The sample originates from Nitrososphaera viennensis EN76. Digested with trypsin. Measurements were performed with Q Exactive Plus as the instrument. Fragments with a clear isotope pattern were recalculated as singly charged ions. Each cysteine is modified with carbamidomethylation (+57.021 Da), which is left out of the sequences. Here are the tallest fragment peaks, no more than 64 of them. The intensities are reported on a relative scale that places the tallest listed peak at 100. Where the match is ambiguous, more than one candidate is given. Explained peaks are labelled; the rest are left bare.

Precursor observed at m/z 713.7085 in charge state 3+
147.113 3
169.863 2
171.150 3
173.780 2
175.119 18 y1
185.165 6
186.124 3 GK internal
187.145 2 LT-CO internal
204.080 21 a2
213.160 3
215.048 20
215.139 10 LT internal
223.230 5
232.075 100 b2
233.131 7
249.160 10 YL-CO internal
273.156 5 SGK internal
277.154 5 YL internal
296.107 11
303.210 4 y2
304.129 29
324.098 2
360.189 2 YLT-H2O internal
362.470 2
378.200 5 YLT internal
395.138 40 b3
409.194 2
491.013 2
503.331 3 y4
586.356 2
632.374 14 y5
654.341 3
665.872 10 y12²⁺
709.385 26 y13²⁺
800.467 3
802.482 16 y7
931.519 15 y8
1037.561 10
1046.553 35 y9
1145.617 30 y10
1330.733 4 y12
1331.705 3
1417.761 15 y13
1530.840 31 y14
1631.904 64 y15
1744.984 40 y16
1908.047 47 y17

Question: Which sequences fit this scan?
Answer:
  ACYLTLSGKVDEGLESLKR | near certain, 99%

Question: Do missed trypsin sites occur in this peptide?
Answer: Cleavage did not occur after K9 and K18; the total is 2.